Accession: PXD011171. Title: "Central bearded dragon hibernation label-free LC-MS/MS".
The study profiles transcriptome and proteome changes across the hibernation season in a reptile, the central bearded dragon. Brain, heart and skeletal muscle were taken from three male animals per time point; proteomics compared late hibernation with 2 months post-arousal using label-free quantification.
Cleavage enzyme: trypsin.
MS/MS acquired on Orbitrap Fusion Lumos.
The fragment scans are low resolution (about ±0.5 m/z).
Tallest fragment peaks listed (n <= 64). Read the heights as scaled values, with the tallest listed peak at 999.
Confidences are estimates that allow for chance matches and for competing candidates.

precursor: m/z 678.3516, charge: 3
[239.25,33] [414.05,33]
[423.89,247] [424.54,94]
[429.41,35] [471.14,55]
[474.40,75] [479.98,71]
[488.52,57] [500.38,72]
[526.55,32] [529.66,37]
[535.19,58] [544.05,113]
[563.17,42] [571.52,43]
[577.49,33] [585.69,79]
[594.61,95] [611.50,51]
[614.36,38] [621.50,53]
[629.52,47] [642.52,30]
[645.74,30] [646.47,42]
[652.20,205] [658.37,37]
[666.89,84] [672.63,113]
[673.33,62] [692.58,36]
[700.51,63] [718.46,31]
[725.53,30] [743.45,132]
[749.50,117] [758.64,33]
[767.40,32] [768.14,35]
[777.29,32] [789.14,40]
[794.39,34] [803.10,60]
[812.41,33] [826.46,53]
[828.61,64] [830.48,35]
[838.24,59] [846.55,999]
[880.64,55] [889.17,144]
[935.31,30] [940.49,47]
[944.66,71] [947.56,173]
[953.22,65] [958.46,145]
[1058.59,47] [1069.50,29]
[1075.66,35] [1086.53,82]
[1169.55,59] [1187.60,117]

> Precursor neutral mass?
M = (m/z − 1.00728) × 3 = 2032.033 Da.

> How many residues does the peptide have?
Residues: 20.

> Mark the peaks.
ion	m/z
b_2-H2O	239.25
y_8^2+	423.89
b_4	429.41
y_4	474.40
b_10^2+	479.98
b_5	500.38
b_11^2+	544.05
b_12^2+	594.61
b_7	614.36
y_5	621.50
prec-H2O^3+	672.63
y_6	692.58
b_8	743.45
y_7	749.50
y_15^2+	767.40
y_16^2+	803.10
b_9-H2O	826.46
y_8	846.55
y_18^2+	889.17
b_10-H2O	940.49
y_9	947.56
y_19^2+	953.22
b_10	958.46
y_10	1075.66
b_11	1086.53
b_12	1187.60

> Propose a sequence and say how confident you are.
KQTAAGGETNQTPGAFKQAK (99%)

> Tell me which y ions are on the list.
y4, y5, y6, y7, y8, y9, y10, y15, y16, y18 and y19.

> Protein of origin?
Microtubule-associated protein (MAP2, A0A6J0SJ26), residues 1627 to 1646.

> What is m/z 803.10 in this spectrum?
At m/z 803.10: y_16^2+, corresponding to the last 16 residues (AGGETNQTPGAFKQAK), charge 2+.

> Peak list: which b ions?
b4, b5, b7, b8, b10, b11 and b12.